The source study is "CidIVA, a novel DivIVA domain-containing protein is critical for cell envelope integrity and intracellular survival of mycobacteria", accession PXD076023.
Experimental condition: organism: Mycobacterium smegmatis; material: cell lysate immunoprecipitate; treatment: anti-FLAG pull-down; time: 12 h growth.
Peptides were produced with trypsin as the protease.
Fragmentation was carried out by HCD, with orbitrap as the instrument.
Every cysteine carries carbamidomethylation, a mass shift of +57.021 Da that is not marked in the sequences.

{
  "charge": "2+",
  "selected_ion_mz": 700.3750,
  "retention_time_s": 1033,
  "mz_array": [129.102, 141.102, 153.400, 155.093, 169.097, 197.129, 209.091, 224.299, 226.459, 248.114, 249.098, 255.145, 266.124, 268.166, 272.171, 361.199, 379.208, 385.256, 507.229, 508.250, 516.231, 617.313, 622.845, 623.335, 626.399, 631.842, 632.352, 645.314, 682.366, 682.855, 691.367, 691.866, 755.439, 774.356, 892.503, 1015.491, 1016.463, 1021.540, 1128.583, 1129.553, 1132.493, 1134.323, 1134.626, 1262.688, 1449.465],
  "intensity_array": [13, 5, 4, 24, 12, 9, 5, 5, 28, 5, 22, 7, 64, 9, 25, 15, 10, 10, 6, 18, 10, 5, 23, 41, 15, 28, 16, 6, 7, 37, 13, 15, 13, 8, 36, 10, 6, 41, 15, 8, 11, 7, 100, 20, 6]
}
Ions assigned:
272.171 → y2 +PR
385.256 → y3 +L
626.399 → y5 +QI
755.439 → y6 +E
892.503 → y7 +H
1021.540 → y8 +E
1134.626 → y9 +L
1262.688 → y10 +Q
631.842 → y10²⁺
266.124 → b2 +HQ
379.208 → b3 +L
508.250 → b4 +E
645.314 → b5 +H
774.356 → b6 +E
1015.491 → b8 +QI
1128.583 → b9 +L
255.145 → y2-NH3
622.845 → y10-H2O²⁺
623.335 → y10-NH3²⁺
248.114 → b2-H2O
249.098 → b2-NH3
361.199 → b3-H2O
617.313 → a5
691.367 → p-H2O²⁺
691.866 → p-NH3²⁺
Ranked matches: {"HQLEHEQILPR": "99%"}
Mods: none
Formula: C61H98N20O18
Calculated monoisotopic mass: 1398.7368 Da
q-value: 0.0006
Order not fixed by the main ion series: Q7-I8, P10-R11